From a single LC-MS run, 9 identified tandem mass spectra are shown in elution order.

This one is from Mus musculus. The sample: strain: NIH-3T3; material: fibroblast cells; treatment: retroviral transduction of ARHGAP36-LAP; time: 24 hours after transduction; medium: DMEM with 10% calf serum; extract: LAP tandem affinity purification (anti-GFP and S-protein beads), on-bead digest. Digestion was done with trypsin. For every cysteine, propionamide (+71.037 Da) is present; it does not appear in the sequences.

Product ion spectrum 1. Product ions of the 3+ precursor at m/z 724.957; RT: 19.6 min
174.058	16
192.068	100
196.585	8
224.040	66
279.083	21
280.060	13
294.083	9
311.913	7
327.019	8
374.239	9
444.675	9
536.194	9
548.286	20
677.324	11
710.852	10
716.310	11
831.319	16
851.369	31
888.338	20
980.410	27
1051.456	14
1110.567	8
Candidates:
- GSDRDGGADGM[+15.9949]SAECECNIK | 90%
Mods: oxidation on M11; Chemical formula: C81H133N27O37S3; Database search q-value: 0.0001; Order taken from the database: G1-D9, M11-S12, N18-K20
Fragment assignments: 374.239 = y3 | 548.286 = y4 | 677.324 = y5 | 851.369 = y6 | 980.410 = y7 | 1051.456 = y8 | 831.319 = b9 | 888.338 = b10 | 444.675 = b10^2+

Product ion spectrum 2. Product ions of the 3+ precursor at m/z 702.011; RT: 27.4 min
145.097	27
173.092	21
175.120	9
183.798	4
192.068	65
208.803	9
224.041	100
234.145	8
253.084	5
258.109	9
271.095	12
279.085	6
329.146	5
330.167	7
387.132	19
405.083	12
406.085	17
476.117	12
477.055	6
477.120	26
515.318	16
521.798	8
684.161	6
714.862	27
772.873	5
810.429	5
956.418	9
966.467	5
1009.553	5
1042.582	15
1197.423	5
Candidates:
- TASSTLDPCDPSSQKPAISK | 90%
Mods: only the fixed ones; Chemical formula: C87H146N24O34S; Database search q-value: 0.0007; Order taken from the database: T1-A2, S3-D7, P8-D10, P11-K15, P16-I18, S19-K20
Fragment assignments: 234.145 = y2 | 515.318 = y5 | 1042.582 = y10 | 521.798 = y10^2+ | 714.862 = y13^2+ | 966.467 = y18^2+ | 173.092 = b2 | 329.146 = b4-18 | 145.097 = a2 | 330.167 = internal-TLD | 387.132 = internal-DPC

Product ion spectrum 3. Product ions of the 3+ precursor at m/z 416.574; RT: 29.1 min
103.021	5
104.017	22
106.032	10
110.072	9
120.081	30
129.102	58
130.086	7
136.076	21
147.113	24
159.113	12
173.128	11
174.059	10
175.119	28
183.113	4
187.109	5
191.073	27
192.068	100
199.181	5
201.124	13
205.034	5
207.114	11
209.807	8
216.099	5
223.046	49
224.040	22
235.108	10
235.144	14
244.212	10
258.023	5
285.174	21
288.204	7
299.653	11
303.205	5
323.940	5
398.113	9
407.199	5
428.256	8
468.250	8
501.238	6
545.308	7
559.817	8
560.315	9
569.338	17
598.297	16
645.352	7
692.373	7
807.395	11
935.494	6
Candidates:
- KALKDFEQLR | 99%
Mods: none; Chemical formula: C56H94N16O16; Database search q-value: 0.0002; Order taken from the database: A2-L3, E7-Q8
Fragment assignments: 175.119 = y1 | 288.204 = y2 | 545.308 = y4 | 692.373 = y5 | 807.395 = y6 | 935.494 = y7 | 468.250 = y7^2+ | 560.315 = y9^2+ | 183.113 = b2-17 | 120.081 = Imm-F

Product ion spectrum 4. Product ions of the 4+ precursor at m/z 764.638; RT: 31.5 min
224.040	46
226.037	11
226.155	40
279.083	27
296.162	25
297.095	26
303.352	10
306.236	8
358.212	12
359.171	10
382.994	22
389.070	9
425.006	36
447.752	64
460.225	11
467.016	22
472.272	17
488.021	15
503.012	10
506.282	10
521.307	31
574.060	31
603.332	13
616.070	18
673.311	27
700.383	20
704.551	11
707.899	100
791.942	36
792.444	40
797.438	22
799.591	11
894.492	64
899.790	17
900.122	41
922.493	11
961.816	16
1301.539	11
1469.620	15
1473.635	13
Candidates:
- TAWTENARPSETEPAPPTPKPPPPPPHR | 90%
Mods: none; Chemical formula: C137H207N39O41; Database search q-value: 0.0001; Order taken from the database: T1-A2, E5-E13, P14-A15, P16-K20, P25-R28
Fragment assignments: 506.282 = y4 | 603.332 = y5 | 700.383 = y6 | 797.438 = y7 | 894.492 = y8 | 447.752 = y8^2+ | 707.899 = y13^2+ | 472.272 = y13^3+ | 791.942 = y15^2+ | 899.790 = y25^3+ | 961.816 = y26^3+ | 359.171 = b3 | 460.225 = b4 | 1473.635 = b13 | 226.155 = internal-PK | 296.162 = internal-PPT | 521.307 = internal-PPTPK | 792.444 = y15^2+ iso1 | 900.122 = y25^3+ iso1

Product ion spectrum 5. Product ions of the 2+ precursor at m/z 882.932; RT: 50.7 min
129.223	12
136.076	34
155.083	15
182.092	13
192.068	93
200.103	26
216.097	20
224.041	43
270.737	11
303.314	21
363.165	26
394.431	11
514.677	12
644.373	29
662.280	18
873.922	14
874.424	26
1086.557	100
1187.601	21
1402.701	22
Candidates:
- QAYTNTPMVDNELLR | 90%
Mods: none; Chemical formula: C75H121N21O26S; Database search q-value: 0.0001; Order taken from the database: Q1-A2, T4-N5, P7-D10, N11-R15
Fragment assignments: 644.373 = y5 | 1086.557 = y9 | 1187.601 = y10 | 1402.701 = y12 | 200.103 = b2 | 363.165 = b3 | 182.092 = b2-18 | 662.280 = b6-17 | 873.922 = p-18^2+ | 874.424 = p-17^2+ | 216.097 = internal-TN | 136.076 = Imm-Y

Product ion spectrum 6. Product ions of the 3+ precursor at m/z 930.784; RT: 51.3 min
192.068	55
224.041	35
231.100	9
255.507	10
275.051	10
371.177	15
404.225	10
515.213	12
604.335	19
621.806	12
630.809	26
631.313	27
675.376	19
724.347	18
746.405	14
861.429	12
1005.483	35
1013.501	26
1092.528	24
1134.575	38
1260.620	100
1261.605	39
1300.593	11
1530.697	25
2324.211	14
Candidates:
- LSSGEHIAAFCLTEPASGSDAASIQTR | 90%
Mods: only the fixed ones; Chemical formula: C117H188N34O43S; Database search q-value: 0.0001; Order taken from the database: L1-I7, A8-F10, C11-E14, P15-A16, G18-S19, S23-I24, Q25-R27
Fragment assignments: 404.225 = y3 | 604.335 = y5 | 675.376 = y6 | 746.405 = y7 | 861.429 = y8 | 1005.483 = y10 | 1092.528 = y11 | 1260.620 = y13 | 630.809 = y13^2+ | 724.347 = b7 | 1013.501 = b10 | 1530.697 = b14 | 621.806 = y13-18^2+ | 631.313 = y13^2+ iso1

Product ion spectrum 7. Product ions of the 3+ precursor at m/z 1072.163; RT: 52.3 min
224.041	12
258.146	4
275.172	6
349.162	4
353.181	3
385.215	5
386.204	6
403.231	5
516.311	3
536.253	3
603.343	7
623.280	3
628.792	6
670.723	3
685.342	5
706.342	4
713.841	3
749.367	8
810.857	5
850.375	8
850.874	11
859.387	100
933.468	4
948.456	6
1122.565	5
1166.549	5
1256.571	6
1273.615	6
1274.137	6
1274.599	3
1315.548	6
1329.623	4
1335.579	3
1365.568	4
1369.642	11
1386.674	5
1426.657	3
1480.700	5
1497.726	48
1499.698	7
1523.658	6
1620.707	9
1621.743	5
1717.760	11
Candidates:
- APYTLDTLHEDLQPPGTNCESEESIQQK | 90%
Mods: only the fixed ones; Chemical formula: C136H212N36O52S; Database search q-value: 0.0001; Order taken from the database: A1-D11, G16-T17, N18-E20, S21-E23, Q27-K28
Fragment assignments: 275.172 = y2 | 403.231 = y3 | 516.311 = y4 | 603.343 = y5 | 948.456 = y8 | 1365.568 = y11 | 1523.658 = y13 | 1620.707 = y14 | 810.857 = y14^2+ | 1717.760 = y15 | 859.387 = y15^2+ | 1256.571 = b11 | 628.792 = b11^2+ | 1369.642 = b12 | 685.342 = b12^2+ | 1497.726 = b13 | 749.367 = b13^2+ | 258.146 = y2-17 | 385.215 = y3-18 | 386.204 = y3-17 | 850.375 = y15-18^2+ | 850.874 = y15-17^2+ | 1480.700 = b13-17 | 353.181 = internal-PPGT

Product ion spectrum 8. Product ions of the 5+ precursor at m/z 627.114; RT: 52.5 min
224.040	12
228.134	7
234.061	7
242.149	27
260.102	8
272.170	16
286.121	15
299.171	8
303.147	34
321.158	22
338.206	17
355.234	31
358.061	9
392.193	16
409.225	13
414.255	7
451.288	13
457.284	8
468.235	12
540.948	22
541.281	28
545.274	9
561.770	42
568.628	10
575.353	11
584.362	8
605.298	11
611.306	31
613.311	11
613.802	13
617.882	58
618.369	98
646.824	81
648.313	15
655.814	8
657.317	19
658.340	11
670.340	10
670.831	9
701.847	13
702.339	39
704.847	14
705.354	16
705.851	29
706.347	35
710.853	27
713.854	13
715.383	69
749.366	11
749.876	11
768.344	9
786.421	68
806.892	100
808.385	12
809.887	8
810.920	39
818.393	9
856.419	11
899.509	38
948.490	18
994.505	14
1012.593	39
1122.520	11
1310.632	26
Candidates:
- CKPVNTFVHESLADVQAVCSQKNVACK | 99%
Mods: only the fixed ones; Chemical formula: C133H219N39O42S3; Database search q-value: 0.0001; Order taken from the database: C1-K2, P3-N5, T6-E10, A13-D14, S20-K22, N23-V24, C26-K27
Fragment assignments: 321.158 = y2 | 392.193 = y3 | 605.298 = y5 | 948.490 = y8 | 561.770 = y9^2+ | 611.306 = y10^2+ | 646.824 = y11^2+ | 710.853 = y12^2+ | 303.147 = b2 | 613.311 = b5 | 613.802 = b10^2+ | 657.317 = b11^2+ | 713.854 = b12^2+ | 806.892 = b14^2+ | 856.419 = b15^2+ | 701.847 = y12-18^2+ | 702.339 = y12-17^2+ | 286.121 = b2-17 | 648.313 = b11-18^2+ | 704.847 = b12-18^2+ | 705.354 = b12-17^2+ | 299.171 = internal-VQA
Looks chimeric with: QLLLAGLQNAGR (2+), giving 242.149 = b2 | 355.234 = b3 | 545.274 = y5 | 715.383 = y7 | 786.421 = y8

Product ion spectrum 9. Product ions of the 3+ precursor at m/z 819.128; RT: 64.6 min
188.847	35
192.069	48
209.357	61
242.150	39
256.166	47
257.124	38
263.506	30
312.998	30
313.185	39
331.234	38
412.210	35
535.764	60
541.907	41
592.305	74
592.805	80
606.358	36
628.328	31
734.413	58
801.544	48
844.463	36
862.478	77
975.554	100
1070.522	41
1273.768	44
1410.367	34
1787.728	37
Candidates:
- AALSSQQQQQLALLLQQFQALK | 90%
Mods: none; Chemical formula: C109H183N31O33; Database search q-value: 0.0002; Order taken from the database: A1-L3, S4-Q10, L11-L14, F18-Q19, A20-K22
Fragment assignments: 331.234 = y3 | 606.358 = y5 | 734.413 = y6 | 862.478 = y7 | 975.554 = y8 | 256.166 = b3 | 1070.522 = b10 | 313.185 = internal-QLA